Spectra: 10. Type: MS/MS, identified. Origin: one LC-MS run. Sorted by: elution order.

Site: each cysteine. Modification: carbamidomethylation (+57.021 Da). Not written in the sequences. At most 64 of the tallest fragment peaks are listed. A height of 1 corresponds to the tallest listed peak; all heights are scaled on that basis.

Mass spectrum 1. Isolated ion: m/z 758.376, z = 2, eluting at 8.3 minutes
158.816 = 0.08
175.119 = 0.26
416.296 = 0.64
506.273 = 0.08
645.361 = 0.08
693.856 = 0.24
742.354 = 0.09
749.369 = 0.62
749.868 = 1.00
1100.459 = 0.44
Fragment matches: y1 +R 175.119 | y3 +KL 416.296 | y5 +ND 645.361 | y11(2+) 693.856 | b6 742.354 | b9 +END 1100.459 | parent-H2O(2+) 749.369 | parent-NH3(2+) 749.868
Sequences that fit: {"EAQRQEENDKLR": "high, 90%"}
Mods: none
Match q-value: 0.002

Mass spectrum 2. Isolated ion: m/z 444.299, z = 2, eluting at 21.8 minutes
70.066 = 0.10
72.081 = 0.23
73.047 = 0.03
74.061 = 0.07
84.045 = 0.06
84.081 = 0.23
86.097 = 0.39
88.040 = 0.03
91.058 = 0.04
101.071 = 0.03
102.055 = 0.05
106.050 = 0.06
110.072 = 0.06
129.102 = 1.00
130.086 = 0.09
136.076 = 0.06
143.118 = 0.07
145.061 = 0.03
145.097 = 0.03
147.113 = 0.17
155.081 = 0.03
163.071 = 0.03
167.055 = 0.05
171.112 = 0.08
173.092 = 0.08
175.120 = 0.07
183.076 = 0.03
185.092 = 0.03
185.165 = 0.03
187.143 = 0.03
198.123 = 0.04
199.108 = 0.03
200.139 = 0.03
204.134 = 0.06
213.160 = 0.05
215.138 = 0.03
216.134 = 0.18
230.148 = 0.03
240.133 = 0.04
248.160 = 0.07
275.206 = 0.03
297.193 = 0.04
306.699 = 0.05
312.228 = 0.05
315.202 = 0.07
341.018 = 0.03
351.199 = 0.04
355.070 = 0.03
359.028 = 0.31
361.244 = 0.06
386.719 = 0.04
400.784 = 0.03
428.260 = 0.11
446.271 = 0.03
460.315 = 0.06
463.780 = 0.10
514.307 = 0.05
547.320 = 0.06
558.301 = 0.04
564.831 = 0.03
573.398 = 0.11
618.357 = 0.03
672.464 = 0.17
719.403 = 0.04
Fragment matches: y1 +K 147.113 | y2 +T 248.160 | y3 +L 361.244 | y4 +V 460.315 | y5 +I 573.398 | y6 +V 672.464 | y7(2+) +K 400.784 | b2 +SK 216.134 | b3 +V 315.202 | y1-H2O 129.102 | y1-NH3 130.086 | y2-H2O 230.148 | b2-H2O 198.123 | b2-NH3 199.108 | b3-H2O 297.193 | int. VIV 312.228 | Imm-V 72.081 | Imm-T 74.061 | Imm-K-NH3 84.081 | Imm-L/I 86.097
Sequences that fit: {"SKVIVLTK": "very high, 99%"}
Mods: none
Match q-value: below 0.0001

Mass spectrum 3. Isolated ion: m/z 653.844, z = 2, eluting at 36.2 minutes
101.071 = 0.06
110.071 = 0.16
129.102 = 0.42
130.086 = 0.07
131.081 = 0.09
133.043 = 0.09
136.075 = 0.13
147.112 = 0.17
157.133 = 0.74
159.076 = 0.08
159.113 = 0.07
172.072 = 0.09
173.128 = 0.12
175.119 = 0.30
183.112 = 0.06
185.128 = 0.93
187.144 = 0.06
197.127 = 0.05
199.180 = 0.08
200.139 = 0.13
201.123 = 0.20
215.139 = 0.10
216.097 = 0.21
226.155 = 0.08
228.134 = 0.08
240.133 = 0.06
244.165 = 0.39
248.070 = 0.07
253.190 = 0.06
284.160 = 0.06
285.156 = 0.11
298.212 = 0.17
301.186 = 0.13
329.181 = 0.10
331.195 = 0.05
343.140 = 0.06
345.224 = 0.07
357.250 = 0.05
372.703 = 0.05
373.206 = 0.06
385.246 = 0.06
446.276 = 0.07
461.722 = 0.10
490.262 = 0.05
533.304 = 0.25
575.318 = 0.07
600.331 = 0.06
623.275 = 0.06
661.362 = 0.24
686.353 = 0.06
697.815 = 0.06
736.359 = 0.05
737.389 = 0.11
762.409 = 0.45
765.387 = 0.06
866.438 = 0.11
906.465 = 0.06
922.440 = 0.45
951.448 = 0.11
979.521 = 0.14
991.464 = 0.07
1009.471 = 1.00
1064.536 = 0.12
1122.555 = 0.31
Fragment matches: y1 +R 175.119 | y3 +AV 345.224 | y4 +T 446.276 | y5 +S 533.304 | y6 +Q 661.362 | y7 +T 762.409 | y8 +C 922.440 | y8(2+) 461.722 | y9 +S 1009.471 | y10 +L 1122.555 | b2 +AL 185.128 | b3 +L 298.212 | b4 +S 385.246 | y7-H2O(2+) 372.703 | y9-H2O 991.464 | a2 157.133 | int. LS-CO 173.128 | int. LS-H2O 183.112 | int. LS 201.123 | int. SC 248.070 | Imm-Q 101.071 | Imm-C(cam) 133.043
Sequences that fit: {"ALLSCTQSTAVR": "very high, 99%"}
Mods: only the fixed ones
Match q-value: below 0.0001
Probable co-eluting peptide: SAGLLEHNELPK, 2+, precursor 654.35. Ions: y1 147.112 | b2 159.076 | b3 216.097 | y2 244.165 | b4 329.181 | y3 357.250 | y5 600.331 | y6 737.389 | y7 866.438 | b9 951.448 | y8 979.521 | b10 1064.536

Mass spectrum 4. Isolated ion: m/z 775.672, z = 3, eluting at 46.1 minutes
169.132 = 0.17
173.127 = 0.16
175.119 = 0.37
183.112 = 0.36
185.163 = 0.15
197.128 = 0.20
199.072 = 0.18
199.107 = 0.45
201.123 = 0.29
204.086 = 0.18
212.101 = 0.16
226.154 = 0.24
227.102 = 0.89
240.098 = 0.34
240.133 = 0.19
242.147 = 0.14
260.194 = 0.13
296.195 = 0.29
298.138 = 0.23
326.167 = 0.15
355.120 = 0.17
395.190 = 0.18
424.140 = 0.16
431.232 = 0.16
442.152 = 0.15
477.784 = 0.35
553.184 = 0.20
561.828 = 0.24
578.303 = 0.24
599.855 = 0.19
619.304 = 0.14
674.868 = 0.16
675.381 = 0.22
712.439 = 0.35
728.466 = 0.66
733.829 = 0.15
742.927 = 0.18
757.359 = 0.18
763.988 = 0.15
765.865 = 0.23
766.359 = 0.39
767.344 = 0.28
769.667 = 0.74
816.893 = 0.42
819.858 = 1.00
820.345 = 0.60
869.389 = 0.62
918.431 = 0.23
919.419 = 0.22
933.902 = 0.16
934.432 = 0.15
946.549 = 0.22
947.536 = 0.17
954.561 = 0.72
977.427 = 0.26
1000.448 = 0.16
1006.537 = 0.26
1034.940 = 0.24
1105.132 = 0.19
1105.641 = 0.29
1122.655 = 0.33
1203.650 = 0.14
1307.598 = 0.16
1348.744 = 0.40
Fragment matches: y1 +R 175.119 | y3 +QQ 431.232 | y4 +F 578.303 | y7 +WNK 1006.537 | y11(2+) 733.829 | y13(2+) +GD 819.858 | y14(2+) +V 869.389 | y15(2+) +E 933.902 | y16(2+) +S 977.427 | y17(2+) +D 1034.940 | b2-NH3 240.098 | b3-NH3 355.120 | b4-NH3 442.152 | parent-H2O(3+) 769.667
Sequences that fit: {"QQDSEVGDDDTEWNKFQQR": "very high, 99%"}
Mods: none
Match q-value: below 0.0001

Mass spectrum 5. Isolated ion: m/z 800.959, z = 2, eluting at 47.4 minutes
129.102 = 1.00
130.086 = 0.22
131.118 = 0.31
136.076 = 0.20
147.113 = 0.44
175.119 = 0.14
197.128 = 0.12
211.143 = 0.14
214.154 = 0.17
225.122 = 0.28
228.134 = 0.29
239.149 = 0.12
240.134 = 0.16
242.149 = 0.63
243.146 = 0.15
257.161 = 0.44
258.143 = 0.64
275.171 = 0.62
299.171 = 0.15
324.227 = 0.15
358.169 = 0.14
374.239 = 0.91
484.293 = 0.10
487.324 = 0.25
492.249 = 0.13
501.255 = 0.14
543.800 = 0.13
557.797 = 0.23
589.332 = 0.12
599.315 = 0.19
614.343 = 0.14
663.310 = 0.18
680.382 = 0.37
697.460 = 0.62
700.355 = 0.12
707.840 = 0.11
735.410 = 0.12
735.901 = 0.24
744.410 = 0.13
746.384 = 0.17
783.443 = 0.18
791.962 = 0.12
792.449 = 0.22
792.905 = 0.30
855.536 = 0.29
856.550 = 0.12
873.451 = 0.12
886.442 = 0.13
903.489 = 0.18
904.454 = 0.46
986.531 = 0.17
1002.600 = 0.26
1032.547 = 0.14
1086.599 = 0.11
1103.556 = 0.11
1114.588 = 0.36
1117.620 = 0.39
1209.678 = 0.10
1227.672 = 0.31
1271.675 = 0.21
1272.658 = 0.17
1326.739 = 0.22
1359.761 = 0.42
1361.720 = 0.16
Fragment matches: y1 +K 147.113 | y2 +Q 275.171 | y3 +V 374.239 | y4 +I 487.324 | y6 +PL 697.460 | y8 +GT 855.536 | y9 +F 1002.600 | y10 +D 1117.620 | y13 +GGK 1359.761 | y13(2+) 680.382 | y14(2+) +Q 744.410 | b2 +LQ 242.149 | b3 +G 299.171 | b5 +GK 484.293 | b6 +D 599.315 | b7 +F 746.384 | b9 +GT 904.454 | b10(2+) +P 501.255 | b11 +L 1114.588 | b11(2+) 557.797 | b12 +I 1227.672 | b12(2+) 614.343 | b13 +V 1326.739 | y1-H2O 129.102 | y1-NH3 130.086 | y2-H2O 257.161 | y2-NH3 258.143 | y14-H2O(2+) 735.410 | y14-NH3(2+) 735.901 | b2-NH3 225.122 | b9-H2O 886.442 | b10-H2O(2+) 492.249 | a2 214.154 | a11 1086.599 | parent-NH3(2+) 792.449 | int. PL 211.143 | int. VQ 228.134 | int. GGK 243.146 | int. PLI 324.227 | int. GGKD 358.169
Sequences that fit: {"LQGGKDFGTPLIVQK": "very high, 99%"}
Mods: none
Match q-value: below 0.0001

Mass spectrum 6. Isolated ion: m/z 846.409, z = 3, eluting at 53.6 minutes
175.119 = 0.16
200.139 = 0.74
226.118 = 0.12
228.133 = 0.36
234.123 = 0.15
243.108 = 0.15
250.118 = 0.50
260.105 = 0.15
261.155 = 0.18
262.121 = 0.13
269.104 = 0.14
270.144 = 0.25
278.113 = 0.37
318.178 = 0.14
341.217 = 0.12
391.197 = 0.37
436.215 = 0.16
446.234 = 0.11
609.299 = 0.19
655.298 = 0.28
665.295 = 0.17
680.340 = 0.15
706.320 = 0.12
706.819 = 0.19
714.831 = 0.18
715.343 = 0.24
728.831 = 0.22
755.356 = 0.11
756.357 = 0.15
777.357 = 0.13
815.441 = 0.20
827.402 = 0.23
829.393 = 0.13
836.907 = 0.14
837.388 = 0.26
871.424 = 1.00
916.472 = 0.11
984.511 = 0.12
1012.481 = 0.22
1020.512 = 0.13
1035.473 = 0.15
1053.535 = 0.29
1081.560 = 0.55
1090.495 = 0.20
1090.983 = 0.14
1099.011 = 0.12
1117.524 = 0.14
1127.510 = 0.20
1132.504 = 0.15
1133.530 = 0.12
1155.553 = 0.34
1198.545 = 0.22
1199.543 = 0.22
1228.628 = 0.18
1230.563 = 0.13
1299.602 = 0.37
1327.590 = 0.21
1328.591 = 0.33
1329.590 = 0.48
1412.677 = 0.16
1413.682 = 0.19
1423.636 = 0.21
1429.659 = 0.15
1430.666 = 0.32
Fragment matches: y1 +R 175.119 | y7 871.424 | y7(2+) 436.215 | y8 +L 984.511 | y9 +P 1081.560 | y10 +F 1228.628 | y18(2+) 1099.011 | y19(2+) +L 1155.553 | b2 +NI 228.133 | b3 +L 341.217 | b11(2+) 655.298 | b12(2+) +F 728.831 | b13(2+) +P 777.357 | b19(2+) 1117.524 | y6-H2O 756.357 | y12-H2O 1412.677 | b9-NH3 1090.495 | a2 200.139 | y12-H2O M+1 1413.682
Sequences that fit: {"NILQYNHSHSDFPLPNEQVER": "high, 90%"}
Mods: none
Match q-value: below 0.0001
Probable co-eluting peptide: NYLTADGQFAYQNGK, 2+, precursor 845.40. Ions: b2 278.113 | y3 318.178 | b3 391.197 | y4 446.234 | y5 609.299 | y7 827.402 | y9 1012.481 | y10 1127.510 | y11 1198.545

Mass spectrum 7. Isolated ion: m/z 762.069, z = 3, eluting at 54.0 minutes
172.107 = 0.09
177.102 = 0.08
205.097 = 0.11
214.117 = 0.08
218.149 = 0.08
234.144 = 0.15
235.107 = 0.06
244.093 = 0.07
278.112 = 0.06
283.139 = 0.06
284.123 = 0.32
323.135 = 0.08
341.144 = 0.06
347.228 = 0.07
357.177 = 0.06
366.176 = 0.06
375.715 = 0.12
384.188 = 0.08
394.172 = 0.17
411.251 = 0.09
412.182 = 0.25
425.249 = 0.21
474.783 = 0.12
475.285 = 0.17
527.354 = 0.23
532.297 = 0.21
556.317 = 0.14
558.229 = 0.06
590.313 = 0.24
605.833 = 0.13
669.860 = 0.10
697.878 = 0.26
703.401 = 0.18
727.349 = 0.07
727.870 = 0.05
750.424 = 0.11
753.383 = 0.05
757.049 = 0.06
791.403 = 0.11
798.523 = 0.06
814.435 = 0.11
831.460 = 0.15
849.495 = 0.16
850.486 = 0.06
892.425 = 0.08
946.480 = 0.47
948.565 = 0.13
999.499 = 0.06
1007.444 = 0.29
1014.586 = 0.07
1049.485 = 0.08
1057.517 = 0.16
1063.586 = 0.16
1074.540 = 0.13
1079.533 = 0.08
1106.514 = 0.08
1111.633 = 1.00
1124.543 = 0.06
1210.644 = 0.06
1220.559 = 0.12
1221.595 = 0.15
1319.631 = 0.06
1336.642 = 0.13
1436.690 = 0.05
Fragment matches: y2 +SK 234.144 | y3 +L 347.228 | y4 +Q 475.285 | y5 +D 590.313 | y6 +I 703.401 | y7 +Q 831.460 | y8 +D 946.480 | y9 +Q 1074.540 | y11 +DF 1336.642 | b6 750.424 | b6(2+) 375.715 | b7 +V 849.495 | b7(2+) 425.249 | b8 +V 948.565 | b8(2+) 474.783 | b9 +D 1063.586 | b9(2+) 532.297 | b10 +F 1210.644 | b10(2+) 605.833 | b11(2+) +Q 669.860 | b13(2+) +DQ 791.403 | y7-NH3 814.435 | y9-NH3 1057.517 | int. QD 244.093 | int. QEV 357.177
Sequences that fit: {"KKHQEVVVDFQDQIDQLSK": "very high, 99%"}
Mods: none
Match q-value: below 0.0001

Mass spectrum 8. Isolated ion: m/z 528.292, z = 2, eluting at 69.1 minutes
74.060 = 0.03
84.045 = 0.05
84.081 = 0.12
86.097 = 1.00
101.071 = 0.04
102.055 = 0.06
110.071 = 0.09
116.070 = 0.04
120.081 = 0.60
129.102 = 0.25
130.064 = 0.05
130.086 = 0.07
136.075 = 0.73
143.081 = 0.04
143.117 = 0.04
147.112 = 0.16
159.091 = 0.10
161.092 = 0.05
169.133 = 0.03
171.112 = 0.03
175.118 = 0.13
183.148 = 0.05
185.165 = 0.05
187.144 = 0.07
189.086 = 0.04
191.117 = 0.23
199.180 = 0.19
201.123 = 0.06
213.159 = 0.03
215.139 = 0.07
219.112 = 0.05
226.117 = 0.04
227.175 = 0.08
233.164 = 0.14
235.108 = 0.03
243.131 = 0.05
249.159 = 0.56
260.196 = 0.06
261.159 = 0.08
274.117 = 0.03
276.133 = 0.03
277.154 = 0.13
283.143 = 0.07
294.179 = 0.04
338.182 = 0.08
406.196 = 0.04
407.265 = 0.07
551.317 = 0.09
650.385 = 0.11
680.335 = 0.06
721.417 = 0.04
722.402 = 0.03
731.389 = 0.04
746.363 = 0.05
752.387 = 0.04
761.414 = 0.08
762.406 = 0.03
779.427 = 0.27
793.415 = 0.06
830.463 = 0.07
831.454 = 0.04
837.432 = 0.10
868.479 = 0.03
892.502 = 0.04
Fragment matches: y1 +K 147.112 | y2 +L 260.196 | y3 +F 407.265 | y5 +GS 551.317 | y6 +V 650.385 | y7 +E 779.427 | b2 +YI 277.154 | b3 +E 406.196 | y1-H2O 129.102 | y1-NH3 130.086 | y7-H2O 761.414 | y7-NH3 762.406 | a2 249.159 | int. IE-CO 215.139 | int. FL-CO 233.164 | int. SF 235.108 | int. IE 243.131 | int. FL 261.159 | Imm-E-H2O 84.045 | Imm-K-NH3 84.081 | Imm-L/I 86.097 | Imm-E 102.055 | Imm-F 120.081 | Imm-Y 136.075
Sequences that fit: {"YIEVGSFLK": "very high, 99%"}
Mods: none
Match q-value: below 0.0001

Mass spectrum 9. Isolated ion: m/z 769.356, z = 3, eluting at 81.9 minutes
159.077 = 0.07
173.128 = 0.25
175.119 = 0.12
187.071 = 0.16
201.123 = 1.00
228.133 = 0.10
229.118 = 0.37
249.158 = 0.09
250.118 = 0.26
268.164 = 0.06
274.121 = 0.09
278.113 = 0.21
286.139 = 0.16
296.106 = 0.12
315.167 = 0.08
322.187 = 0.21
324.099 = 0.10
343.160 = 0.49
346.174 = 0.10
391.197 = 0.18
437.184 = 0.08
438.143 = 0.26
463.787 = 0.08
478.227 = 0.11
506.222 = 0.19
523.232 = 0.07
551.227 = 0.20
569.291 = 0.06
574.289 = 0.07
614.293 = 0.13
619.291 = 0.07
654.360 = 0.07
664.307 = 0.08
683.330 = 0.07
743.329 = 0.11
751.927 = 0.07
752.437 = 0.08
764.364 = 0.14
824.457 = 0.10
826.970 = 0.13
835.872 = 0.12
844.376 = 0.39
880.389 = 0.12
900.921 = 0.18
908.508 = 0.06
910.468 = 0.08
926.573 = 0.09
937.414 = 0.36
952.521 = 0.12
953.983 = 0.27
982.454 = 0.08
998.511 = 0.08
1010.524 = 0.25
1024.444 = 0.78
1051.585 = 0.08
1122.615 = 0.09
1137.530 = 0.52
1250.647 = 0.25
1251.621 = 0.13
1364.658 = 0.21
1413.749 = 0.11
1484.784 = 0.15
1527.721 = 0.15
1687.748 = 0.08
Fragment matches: y1 +R 175.119 | y2 +F 322.187 | y4 +YE 614.293 | y5 +E 743.329 | y6 +H 880.389 | y7 +G 937.414 | y8 +S 1024.444 | y9 +L 1137.530 | y11 +NL 1364.658 | y12 +Y 1527.721 | y12(2+) 764.364 | y13 +C 1687.748 | y13(2+) 844.376 | y14(2+) +I 900.921 | y15(2+) +Y 982.454 | b2 +DL 229.118 | b3 +N 343.160 | b4 +Y 506.222 | y13-NH3(2+) 835.872 | a2 201.123 | a3 315.167 | a4 478.227 | int. LN 228.133 | int. NY-CO 250.118 | int. IC 274.121 | int. NY 278.113 | int. CY-CO 296.106 | int. CY 324.099 | int. LNY 391.197 | int. YIC 437.184 | int. CYN 438.143 | int. NYIC 551.227
Sequences that fit: {"DLNYICYNLLSGHEYEFR": "very high, 99%"}
Mods: only the fixed ones
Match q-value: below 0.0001

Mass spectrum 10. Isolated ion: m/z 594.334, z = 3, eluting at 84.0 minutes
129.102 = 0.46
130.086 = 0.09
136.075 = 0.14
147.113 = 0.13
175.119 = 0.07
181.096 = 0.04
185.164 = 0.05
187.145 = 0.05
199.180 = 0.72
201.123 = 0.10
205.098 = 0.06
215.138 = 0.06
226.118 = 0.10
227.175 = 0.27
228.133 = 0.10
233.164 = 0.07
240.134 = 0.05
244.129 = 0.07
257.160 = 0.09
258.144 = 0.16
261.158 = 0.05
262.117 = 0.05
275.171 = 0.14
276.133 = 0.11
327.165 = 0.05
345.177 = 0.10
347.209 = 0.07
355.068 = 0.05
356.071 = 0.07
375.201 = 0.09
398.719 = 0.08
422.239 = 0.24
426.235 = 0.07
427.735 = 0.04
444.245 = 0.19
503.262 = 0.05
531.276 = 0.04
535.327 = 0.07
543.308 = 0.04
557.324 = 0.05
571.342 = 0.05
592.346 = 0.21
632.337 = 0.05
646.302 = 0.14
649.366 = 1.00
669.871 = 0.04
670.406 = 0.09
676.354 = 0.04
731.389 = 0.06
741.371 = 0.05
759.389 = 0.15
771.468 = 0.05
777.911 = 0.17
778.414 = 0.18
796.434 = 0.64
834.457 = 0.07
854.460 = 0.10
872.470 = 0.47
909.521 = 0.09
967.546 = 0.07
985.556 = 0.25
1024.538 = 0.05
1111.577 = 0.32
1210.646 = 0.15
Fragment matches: y1 +K 147.113 | y2 +Q 275.171 | y3 +F 422.239 | y4 +L 535.327 | y5 +G 592.346 | y6 +G 649.366 | y7 +F 796.434 | y7(2+) 398.719 | y8 +I 909.521 | y9 +D 1024.538 | y10 +S 1111.577 | y11 +V 1210.646 | y12(2+) +K 669.871 | y14(2+) +TD 777.911 | y15(2+) +L 834.457 | b2 +LL 227.175 | b5 +TDK 571.342 | b6 +V 670.406 | b8 +SD 872.470 | b9 +I 985.556 | y1-H2O 129.102 | y1-NH3 130.086 | y2-H2O 257.160 | y2-NH3 258.144 | y6-NH3 632.337 | b8-H2O 854.460 | b8-H2O(2+) 427.735 | b9-H2O 967.546 | a2 199.180 | int. LT-CO 187.145 | int. FG 205.098 | int. LT 215.138 | int. GGL 228.133 | int. IF-CO 233.164 | int. DK 244.129 | int. IF 261.158 | int. FGG 262.117 | int. FQ 276.133 | int. TDK-H2O 327.165 | int. TDK 345.177 | int. IFGG 375.201 | int. TDKV 444.245 | y14(2+) M+1 778.414
Sequences that fit: {"LLTDKVSDIFGGLFQK": "very high, 99%"}
Mods: none
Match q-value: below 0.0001

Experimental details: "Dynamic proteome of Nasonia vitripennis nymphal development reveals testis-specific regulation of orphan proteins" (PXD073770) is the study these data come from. The origin of the sample is Nasonia vitripennis. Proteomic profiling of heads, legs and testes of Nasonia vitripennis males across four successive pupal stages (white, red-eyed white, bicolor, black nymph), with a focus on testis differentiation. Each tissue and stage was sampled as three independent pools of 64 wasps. enzyme=trypsin. Instrument = Q Exactive HF.